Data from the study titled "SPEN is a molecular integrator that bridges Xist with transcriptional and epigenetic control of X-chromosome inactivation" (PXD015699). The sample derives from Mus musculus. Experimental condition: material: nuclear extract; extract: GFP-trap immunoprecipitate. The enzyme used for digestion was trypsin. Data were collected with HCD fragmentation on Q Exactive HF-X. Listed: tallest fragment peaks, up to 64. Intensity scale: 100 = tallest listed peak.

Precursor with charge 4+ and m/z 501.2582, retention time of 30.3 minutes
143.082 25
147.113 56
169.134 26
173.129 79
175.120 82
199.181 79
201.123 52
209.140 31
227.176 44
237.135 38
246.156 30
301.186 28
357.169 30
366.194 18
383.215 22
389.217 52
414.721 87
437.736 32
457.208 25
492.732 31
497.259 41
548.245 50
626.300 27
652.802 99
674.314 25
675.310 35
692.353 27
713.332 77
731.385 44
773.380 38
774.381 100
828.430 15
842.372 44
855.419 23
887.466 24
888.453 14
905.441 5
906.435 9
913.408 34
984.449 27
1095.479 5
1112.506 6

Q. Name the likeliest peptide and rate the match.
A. {"HVKVPTDIQAAESENHAR": "confident, 99%"}

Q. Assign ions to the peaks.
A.
- 143.082: internal AA
- 175.120: y1
- 209.140: a2
- 237.135: b2
- 246.156: y2
- 357.169: y6++
- 366.194: y3-NH3
- 383.215: y3
- 389.217: b7++
- 457.208: y8++
- 492.732: y9++
- 497.259: y4
- 548.245: y10-NH3++
- 626.300: y5
- 713.332: y6
- 842.372: y7
- 905.441: b17-H2O++
- 913.408: y8
- 984.449: y9
- 1095.479: y10-NH3
- 1112.506: y10

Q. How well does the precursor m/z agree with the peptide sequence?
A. Error in ppm: +0.4 (calculated m/z 501.2580).

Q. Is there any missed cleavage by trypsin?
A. 1 in total, after K3.

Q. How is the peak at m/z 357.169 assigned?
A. What appears at m/z 357.169 is y6++, namely the last 6 residues (SENHAR), charge 2+.

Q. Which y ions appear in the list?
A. y1, y2, y3, y4, y5, y6, y7, y8, y9 and y10.